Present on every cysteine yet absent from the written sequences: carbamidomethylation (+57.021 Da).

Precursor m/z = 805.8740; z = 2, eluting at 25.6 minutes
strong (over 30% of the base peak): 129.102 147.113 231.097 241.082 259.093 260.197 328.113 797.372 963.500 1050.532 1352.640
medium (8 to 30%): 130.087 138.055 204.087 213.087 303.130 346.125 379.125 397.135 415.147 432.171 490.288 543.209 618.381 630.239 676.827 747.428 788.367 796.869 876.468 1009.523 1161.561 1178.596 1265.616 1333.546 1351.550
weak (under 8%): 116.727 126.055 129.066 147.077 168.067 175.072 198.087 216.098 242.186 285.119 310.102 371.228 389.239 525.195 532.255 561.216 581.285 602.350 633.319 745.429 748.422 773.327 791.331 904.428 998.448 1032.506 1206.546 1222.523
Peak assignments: y1+ 147.113 | y2+ 260.197 | y3+ 389.239 | y4+ 490.288 | y5+ 618.381 | y6+ 747.428 | y7+ 876.468 | y8+ 963.500 | y9+ 1050.532 | y10+ 1178.596 | y11+ 1265.616 | y11++ 633.319 | y12+ 1352.640 | y12++ 676.827 | b2+ 259.093 | b3+ 346.125 | b5+ 561.216 | b12+ 1351.550 | y1-H2O+ 129.102 | y1-NH3+ 130.087 | y2-H2O+ 242.186 | y3-H2O+ 371.228 | y10-NH3+ 1161.561 | y10-NH3++ 581.285 | b2-H2O+ 241.082 | b3-H2O+ 328.113 | b4-H2O+ 415.147 | b5-H2O+ 543.209 | b6-H2O+ 630.239 | b12-H2O+ 1333.546 | a2+ 231.097 | precursor-H2O++ 796.869 | int. SS-CO 147.077 | int. SS 175.072 | int. SQ-H2O 198.087 | int. SQ 216.098 | int. SSQ-H2O 285.119 | int. SSQ 303.130 | int. ESSQ 432.171 | precursor-H2O++ M+1 797.372
Match: EESSQSSEEKTELK 0.99
Chemical formula: C64H107N17O31
Monoisotopic mass: 1609.7319 Da
Intensity explained: 82%
Cleavages seen: 12 of 13
Protein match: Ankyrin-2 (Ank2, Q8C8R3)
Protein positions: 1683-1696
Organism: Mus musculus
Neutral mass: 1609.733 Da
Stretches of unproven order: none

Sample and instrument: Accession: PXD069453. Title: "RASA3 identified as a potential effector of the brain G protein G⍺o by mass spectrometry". The sample derives from Mus musculus. Sample details: material: whole brain lysate immunoprecipitate; treatment: anti-Gαo IP, GTPγS; dose: 100 µM nucleotide; extract: gel plug in-gel tryptic digest. Digestion: trypsin. Note that the data were acquired on Q Exactive Plus with HCD fragmentation.